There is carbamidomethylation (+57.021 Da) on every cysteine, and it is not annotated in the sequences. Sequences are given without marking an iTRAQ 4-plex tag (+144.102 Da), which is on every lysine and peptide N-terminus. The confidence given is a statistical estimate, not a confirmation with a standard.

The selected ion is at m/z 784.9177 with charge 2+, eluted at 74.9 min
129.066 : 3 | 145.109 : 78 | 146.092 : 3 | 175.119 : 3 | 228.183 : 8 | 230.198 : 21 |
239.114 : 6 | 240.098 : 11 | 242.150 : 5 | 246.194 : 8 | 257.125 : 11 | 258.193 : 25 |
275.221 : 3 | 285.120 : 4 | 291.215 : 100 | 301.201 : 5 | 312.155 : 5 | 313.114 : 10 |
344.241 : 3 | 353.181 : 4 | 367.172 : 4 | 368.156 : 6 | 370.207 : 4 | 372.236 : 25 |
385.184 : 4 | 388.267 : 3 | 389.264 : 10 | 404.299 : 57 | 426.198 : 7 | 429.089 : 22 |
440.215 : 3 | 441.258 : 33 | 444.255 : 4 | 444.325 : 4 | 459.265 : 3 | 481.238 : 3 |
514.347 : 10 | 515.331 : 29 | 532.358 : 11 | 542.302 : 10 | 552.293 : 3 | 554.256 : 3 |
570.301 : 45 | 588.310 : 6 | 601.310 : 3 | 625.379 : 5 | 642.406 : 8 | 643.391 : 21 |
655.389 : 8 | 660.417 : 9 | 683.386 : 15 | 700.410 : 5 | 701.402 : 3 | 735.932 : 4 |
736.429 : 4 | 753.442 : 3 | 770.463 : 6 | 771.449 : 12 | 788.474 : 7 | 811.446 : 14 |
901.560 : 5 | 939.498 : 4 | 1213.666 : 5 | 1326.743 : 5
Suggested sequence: LNS[Phospho]ELQQQLK
P(correct): 0.99
Mods: phosphorylation on S3
Precursor mass error: -0.4 ppm
Matched intensity: 74%
Cleavages seen: 8 of 9
Precursor neutral mass: 1567.821 Da
Ion assignments: 291.215 = y1, 145.109 = whole tag, 404.299 = y2, 570.301 = b4-H3PO4, 441.258 = b3-H3PO4, 515.331 = y3-NH3, 258.193 = b1, 372.236 = b2, 230.198 = a1, 643.391 = y4-NH3, 683.386 = b5-H3PO4, 811.446 = b6-H3PO4, 771.449 = y5-NH3, 532.358 = y3, 257.125 = int. QQ, 514.347 = y3-H2O, 660.417 = y4, 642.406 = y4-H2O, 788.474 = y5, 242.150 = int. LQ, 1213.666 = y9-H3PO4, 901.560 = y6, 736.429 = parent-H3PO4^2 iso1, 385.184 = int. QQQ, 735.932 = parent-H3PO4^2, 370.207 = int. LQQ, 939.498 = b7-H3PO4, 344.241 = a2

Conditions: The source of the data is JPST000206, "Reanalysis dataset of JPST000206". The origin of the sample is Homo sapiens. Recorded for this sample: strain: HCT116; material: cells; extract: IMAC phosphopeptide enrichment; itraq mix: metastatic clone (116, 117) and non-metastatic parent clone (114, 115). enzyme=trypsin. Which instrument? LTQ Orbitrap Velos.